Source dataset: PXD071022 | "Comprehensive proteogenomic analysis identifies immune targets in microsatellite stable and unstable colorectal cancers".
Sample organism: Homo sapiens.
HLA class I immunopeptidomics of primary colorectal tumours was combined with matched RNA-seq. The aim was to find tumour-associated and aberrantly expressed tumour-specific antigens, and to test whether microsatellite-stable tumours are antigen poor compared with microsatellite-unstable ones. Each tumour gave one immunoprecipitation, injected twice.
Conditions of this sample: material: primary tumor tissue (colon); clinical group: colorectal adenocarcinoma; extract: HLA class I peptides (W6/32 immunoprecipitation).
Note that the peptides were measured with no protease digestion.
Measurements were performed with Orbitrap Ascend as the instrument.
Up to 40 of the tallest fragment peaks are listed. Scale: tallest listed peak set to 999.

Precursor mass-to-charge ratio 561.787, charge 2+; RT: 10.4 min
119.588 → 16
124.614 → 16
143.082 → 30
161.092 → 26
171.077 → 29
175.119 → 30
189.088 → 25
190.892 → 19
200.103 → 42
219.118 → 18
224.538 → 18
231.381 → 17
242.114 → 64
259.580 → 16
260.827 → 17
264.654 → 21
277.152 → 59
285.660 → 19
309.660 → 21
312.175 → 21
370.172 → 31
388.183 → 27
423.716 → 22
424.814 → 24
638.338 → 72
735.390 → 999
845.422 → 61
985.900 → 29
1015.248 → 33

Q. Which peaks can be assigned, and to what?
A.
* 175.119 = y1 +R
* 312.175 = y2 +H
* 638.338 = y5 +PTQ
* 735.390 = y6 +P
* 189.088 = b2 +ST
* 388.183 = b4 +AQ
* 423.716 = y7-NH3²⁺
* 171.077 = b2-H2O
* 242.114 = b3-H2O
* 370.172 = b4-H2O
* 161.092 = a2
* 200.103 = AQ internal

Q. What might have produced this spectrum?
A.
- STAQPPTQHR	99%

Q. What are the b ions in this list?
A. b2 and b4.

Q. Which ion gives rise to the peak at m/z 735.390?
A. The signal at m/z 735.390 is annotated y6: the last 6 residues (PPTQHR), charge 1+.

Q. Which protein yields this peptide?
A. Interferon regulatory factor 2-binding protein 1 (IRF2BP1, Q8IU81), residues 458 to 467.